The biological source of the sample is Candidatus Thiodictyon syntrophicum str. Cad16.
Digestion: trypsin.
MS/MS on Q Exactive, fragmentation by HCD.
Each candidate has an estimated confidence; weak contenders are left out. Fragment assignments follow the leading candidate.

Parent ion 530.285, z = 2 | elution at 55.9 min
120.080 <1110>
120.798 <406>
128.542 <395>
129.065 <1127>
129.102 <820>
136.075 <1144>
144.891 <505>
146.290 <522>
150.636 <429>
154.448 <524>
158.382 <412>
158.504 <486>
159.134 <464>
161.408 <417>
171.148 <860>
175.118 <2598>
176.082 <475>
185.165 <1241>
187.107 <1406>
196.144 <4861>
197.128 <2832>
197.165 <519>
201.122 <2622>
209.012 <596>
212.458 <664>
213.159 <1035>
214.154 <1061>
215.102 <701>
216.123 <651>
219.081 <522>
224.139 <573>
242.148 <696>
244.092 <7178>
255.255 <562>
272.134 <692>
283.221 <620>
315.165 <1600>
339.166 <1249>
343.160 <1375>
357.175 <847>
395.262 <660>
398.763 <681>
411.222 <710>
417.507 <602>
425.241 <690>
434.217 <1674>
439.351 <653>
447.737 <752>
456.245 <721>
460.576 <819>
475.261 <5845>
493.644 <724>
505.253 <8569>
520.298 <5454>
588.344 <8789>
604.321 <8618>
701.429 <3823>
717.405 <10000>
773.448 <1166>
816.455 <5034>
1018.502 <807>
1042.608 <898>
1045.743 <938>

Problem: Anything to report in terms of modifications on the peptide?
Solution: Nope.

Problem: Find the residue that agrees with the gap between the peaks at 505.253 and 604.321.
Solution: The gap amounts to 99.068; the matching residue is valine (V) at residue mass 99.068.

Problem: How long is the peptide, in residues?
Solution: Residue count: 11.

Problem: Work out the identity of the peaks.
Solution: 717.405: y7, 604.321: y6, 505.253: y5, 244.092: b3, 175.118: y1, 434.217: y4, 315.165: a4, 343.160: b4, 129.065: b2, 456.245: b5

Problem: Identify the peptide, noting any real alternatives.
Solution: GADVLVAAMGR
Chance of being right: 99%
Likely co-fragmented peptide: QLDILSVNR (2+), giving 242.148: b2, 357.175: b3, 475.261: y4, 588.344: y5, 701.429: y6, 816.455: y7